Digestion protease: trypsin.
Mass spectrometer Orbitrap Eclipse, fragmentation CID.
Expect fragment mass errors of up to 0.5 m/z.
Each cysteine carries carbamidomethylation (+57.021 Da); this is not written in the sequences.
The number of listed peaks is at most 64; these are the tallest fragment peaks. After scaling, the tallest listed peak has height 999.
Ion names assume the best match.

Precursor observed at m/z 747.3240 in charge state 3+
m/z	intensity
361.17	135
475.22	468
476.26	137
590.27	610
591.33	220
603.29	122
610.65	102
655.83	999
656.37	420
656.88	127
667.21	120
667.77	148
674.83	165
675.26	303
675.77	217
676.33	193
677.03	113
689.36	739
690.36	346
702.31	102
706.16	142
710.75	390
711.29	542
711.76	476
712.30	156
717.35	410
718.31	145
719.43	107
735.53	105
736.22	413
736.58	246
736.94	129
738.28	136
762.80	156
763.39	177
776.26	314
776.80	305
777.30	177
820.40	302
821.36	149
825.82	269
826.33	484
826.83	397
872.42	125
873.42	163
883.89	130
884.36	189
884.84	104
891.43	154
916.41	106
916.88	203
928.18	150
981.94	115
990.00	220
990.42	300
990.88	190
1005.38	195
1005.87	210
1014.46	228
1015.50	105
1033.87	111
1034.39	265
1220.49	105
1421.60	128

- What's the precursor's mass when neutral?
  2238.950 Da = 3 × (m/z − 1.00728).

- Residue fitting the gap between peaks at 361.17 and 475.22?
  Peak-to-peak difference 114.05; matches asparagine (N), residue mass 114.04.

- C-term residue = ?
  Arginine, written R.

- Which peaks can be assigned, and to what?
  361.17 = y2+ | 475.22 = y3+ | 689.36 = y5+ | 820.40 = y6+ | 891.43 = y7+ | 675.26 = b12++ | 711.29 = b13++ | 776.26 = b14++ | 873.42 = y7-H2O+ | 590.27 = y4+ or b5+ | 610.65 = y10++ or b11++ | 825.82 = y14++ or b15++ | 1220.49 = y10+ or b11+ | 690.36 = y5+ M+1 | 821.36 = y6+ M+1

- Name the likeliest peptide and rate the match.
  1. TLNFNEEGDAEEAMVDNWR | almost certain

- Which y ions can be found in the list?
  y2, y3, y5, y6 and y7.

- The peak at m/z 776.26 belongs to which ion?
  m/z 776.26 = b14++; the first 14 residues (TLNFNEEGDAEEAM), charge 2+.

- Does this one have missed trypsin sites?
  None present.

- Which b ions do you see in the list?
  b12, b13 and b14.